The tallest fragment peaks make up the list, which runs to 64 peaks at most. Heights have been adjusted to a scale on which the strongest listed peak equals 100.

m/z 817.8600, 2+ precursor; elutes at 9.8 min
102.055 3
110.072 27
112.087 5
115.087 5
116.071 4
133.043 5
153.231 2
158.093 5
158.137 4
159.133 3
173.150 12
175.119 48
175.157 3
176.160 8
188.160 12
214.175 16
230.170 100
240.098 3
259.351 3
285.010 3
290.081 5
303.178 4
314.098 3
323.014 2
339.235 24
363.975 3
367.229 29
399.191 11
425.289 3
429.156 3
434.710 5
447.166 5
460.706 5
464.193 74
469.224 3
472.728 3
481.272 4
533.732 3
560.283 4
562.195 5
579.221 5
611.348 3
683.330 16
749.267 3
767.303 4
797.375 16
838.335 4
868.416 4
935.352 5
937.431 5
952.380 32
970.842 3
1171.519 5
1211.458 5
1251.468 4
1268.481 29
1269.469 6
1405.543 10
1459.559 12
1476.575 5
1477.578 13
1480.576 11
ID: (tmt)-HGGSDNASTDC(cam)ER
Probability: 0.99
Molecular formula: C59[13C]4H100N21[15N]O27S
Calculated monoisotopic mass: 1633.6954 Da
Precursor error: +6.2 ppm
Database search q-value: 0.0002
From protein: Nardilysin (Nrdc, Q8BHG1)
Location: 270-282
Organism: Mus musculus
Precursor neutral mass: 1633.705 Da
Labelled peaks:
* 102.055 = imm(E)
* 110.072 = imm(H)
* 112.087 = imm(R-17)
* 133.043 = imm(C(cam))
* 158.093 = y1-17
* 175.119 = y1
* 230.170 = intact tag
* 290.081 = int(C(cam)E)
* 339.235 = a1
* 367.229 = b1
* 399.191 = b6^2
* 434.710 = b7^2
* 447.166 = y3-17
* 464.193 = y3
* 469.224 = b8-18^2
* 481.272 = b3
* 562.195 = y4-17
* 579.221 = y4
* 683.330 = b5
* 767.303 = y6
* 797.375 = b6
* 838.335 = y7
* 868.416 = b7
* 935.352 = y8-17
* 937.431 = b8-18
* 952.380 = y8
* 1171.519 = b10
* 1211.458 = y11
* 1268.481 = y12

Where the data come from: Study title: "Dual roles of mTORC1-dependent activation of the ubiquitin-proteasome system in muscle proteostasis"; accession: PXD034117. Origin (species): Mus musculus. Conditions of this sample: material: skeletal muscle. Digestion enzyme: trypsin. Data were collected on Q Exactive HF.